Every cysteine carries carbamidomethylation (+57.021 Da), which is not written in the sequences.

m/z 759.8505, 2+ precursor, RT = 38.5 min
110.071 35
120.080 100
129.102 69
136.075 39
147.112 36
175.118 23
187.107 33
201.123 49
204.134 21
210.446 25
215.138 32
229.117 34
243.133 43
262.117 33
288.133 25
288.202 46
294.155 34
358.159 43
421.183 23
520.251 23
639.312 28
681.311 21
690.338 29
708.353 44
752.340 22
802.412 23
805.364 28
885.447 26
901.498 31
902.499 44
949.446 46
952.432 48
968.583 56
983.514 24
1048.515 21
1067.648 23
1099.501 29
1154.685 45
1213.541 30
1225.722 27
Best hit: ASFNFFDKDENGK, probability 99%
Calculated monoisotopic mass: 1517.6787 Da
Protein match: Alpha-actinin-1-like (LOC116297027, A0A6P8HXB0)
Residues whose order the peaks leave open: A1-F3, K8-N11
Matched peaks: 120.080 = Imm-F, 129.102 = y1-H2O, 147.112 = y1, 187.107 = y2-NH3, 204.134 = y2, 288.133 = b3-H2O, 690.338 = y6, 805.364 = y7, 952.432 = y8, 1099.501 = y9, 1213.541 = y10

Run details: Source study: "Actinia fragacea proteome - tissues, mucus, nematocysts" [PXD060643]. This one is from Actinia fragacea. Sample conditions: extract: SDT buffer protein extract, trypsin digest. Enzyme: trypsin. Spectra were acquired on Q Exactive HF.